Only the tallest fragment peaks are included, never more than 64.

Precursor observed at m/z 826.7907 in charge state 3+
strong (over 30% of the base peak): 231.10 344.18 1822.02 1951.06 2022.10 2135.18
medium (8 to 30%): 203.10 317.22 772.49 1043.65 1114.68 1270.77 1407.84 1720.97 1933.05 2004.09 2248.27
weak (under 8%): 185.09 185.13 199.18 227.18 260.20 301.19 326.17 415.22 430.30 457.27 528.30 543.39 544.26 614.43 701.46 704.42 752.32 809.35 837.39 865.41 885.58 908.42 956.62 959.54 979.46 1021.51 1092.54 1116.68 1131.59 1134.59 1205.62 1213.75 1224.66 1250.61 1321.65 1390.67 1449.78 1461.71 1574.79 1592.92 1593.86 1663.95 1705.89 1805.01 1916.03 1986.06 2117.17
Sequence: TEIIAETGAGQHGVASALASALLGLK [99%]
Theoretical neutral mass: 2477.3490 Da
Explained intensity: 87%
Backbone bonds with an ion: 22 of 25
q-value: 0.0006
Measured neutral mass: 2477.350 Da
Stretches of unproven order: T1-E2, G10-Q11, L25-K26
What each peak is:
* 185.13 = internal IA
* 199.18 = internal II-CO
* 203.10 = a(2)
* 227.18 = internal II
* 231.10 = b(2)
* 260.20 = y(2)
* 317.22 = y(3)
* 326.17 = b(3)-H2O
* 344.18 = b(3)
* 415.22 = internal IAET
* 430.30 = y(4)
* 457.27 = b(4)
* 528.30 = b(5)
* 543.39 = y(5)
* 614.43 = y(6)
* 701.46 = y(7)
* 704.42 = y(15)(2+)
* 772.49 = y(8)
* 885.58 = y(9)
* 956.62 = y(10)
* 1043.65 = y(11)
* 1114.68 = y(12)
* 1213.75 = y(13)
* 1270.77 = y(14)
* 1407.84 = y(15)
* 1592.92 = y(17)
* 1663.95 = y(18)
* 1720.97 = y(19)
* 1805.01 = y(20)-NH3
* 1822.02 = y(20)
* 1933.05 = y(21)-H2O
* 1951.06 = y(21)
* 2004.09 = y(22)-H2O
* 2022.10 = y(22)
* 2117.17 = y(23)-H2O
* 2135.18 = y(23)
* 2248.27 = y(24)

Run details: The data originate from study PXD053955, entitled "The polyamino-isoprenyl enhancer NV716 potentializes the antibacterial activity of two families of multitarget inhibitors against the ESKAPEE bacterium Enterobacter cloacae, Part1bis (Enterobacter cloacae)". This sample is of Enterobacter cloacae origin. Recorded for this sample: strain: ATCC 23355; material: cell lysate; extract: streptavidin enrichment of click-labelled proteins. The peptides result from digestion with trypsin. Analysis was carried out on Q Exactive Plus. Processing: isotope clusters collapsed and converted to charge 1; other peaks left as measured.